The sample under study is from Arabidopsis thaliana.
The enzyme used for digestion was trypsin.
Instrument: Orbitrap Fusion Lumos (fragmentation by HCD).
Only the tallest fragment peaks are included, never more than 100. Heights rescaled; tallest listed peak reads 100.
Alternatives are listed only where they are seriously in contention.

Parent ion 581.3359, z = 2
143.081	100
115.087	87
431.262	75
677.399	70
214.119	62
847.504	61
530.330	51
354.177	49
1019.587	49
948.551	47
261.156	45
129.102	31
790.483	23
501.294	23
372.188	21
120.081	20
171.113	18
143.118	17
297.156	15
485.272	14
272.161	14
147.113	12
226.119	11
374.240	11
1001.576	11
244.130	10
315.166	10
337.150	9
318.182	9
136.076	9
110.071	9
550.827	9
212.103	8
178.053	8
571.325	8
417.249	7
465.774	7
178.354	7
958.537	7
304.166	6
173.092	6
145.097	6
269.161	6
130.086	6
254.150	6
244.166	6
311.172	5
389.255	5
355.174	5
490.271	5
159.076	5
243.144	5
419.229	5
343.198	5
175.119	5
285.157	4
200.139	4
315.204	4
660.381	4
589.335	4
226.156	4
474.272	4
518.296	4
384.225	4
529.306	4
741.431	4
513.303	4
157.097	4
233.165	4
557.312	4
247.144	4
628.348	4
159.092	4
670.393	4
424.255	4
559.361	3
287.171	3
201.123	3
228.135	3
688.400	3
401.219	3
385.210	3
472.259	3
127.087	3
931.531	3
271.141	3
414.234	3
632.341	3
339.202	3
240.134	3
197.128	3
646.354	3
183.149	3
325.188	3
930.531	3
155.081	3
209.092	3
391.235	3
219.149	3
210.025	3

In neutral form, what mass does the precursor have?
1160.657 Da = 2 × (m/z − 1.00728).

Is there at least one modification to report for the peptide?
Yes, list carbamylation on the N-terminus.

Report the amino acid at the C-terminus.
K, lysine.

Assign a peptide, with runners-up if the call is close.
(carb)-VATGLFVGLNK 90%

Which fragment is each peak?
b1 143.081; a1 115.087; y4 431.262; y6 677.399; b2 214.119; y8 847.504; y5 530.330; b4-H2O 354.177; y10 1019.587; y9 948.551; y2 261.156; y1-H2O 129.102; y7 790.483; y10-H2O++ 501.294; b4 372.188; imm F 120.081; int(GL) 171.113; int(GL-CO) 143.118; b3-H2O 297.156; b5 485.272; int(TGL) 272.161; y1 147.113; y3 374.240; y10-H2O 1001.576; y2-NH3 244.130; b3 315.166; int(GLF) 318.182; int(GLFV) 417.249; y9-H2O++ 465.774; int(FVG) 304.166; int(AT) 173.092; int(AT-CO) 145.097; y1-NH3 130.086; int(TGL-H2O) 254.150; int(TG) 159.076; y2-H2O 243.144; int(TGLF) 419.229; int(ATGL) 343.198; int(GLN) 285.157; int(LN-CO) 200.139; int(VGLN) 384.225; y5-NH3 513.303; int(VG) 157.097; int(FV) 247.144; y8++ 424.255; a3 287.171; int(LN) 228.135; y9-NH3 931.531; y4-NH3 414.234; b6 632.341; y6++ 339.202; int(AT-H2O) 155.081; int(FV-CO) 219.149

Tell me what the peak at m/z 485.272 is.
m/z 485.272 corresponds to b5, i.e. the first 5 residues (VATGL), charge 1+.